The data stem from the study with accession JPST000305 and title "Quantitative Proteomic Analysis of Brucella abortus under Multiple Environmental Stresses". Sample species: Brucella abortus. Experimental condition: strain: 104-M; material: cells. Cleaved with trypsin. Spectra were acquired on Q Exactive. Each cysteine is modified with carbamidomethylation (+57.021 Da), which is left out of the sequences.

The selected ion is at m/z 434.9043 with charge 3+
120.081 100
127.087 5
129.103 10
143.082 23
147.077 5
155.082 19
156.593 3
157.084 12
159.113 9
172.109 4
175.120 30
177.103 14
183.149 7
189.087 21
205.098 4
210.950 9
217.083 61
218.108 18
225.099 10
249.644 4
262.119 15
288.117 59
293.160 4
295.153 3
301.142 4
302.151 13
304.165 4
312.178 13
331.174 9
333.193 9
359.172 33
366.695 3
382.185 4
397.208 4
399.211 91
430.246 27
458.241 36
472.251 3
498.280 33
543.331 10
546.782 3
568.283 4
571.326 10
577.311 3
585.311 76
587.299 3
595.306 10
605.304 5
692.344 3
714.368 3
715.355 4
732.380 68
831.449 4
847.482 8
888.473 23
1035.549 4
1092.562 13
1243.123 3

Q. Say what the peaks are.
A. y1 = 175.120, y2 = 312.178, y2(2+) = 156.593, y3 = 399.211, y4 = 498.280, y4(2+) = 249.644, y5 = 585.311, y5(2+) = 293.160, y6 = 732.380, y6(2+) = 366.695, y7 = 831.449, y8 = 888.473, y9 = 1035.549, y10 = 1092.562, y10(2+) = 546.782, y11(2+) = 595.306, y11(3+) = 397.208, b5 = 472.251, b6 = 571.326, y2-NH3 = 295.153, y3-NH3 = 382.185, y5-NH3 = 568.283, y6-H2O = 714.368, y6-NH3 = 715.355, a2 = 183.149, a6 = 543.331, internal PG-CO = 127.087, internal PG = 155.082, internal GF-CO = 177.103, internal GF = 205.098, internal SH = 225.099, internal GFG = 262.119, internal PGF = 302.151, internal FGV = 304.165, internal PGFG = 359.172, internal PGFGV = 458.241, immonium F = 120.081

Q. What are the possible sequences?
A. LPGFGVFSVSHR (99%)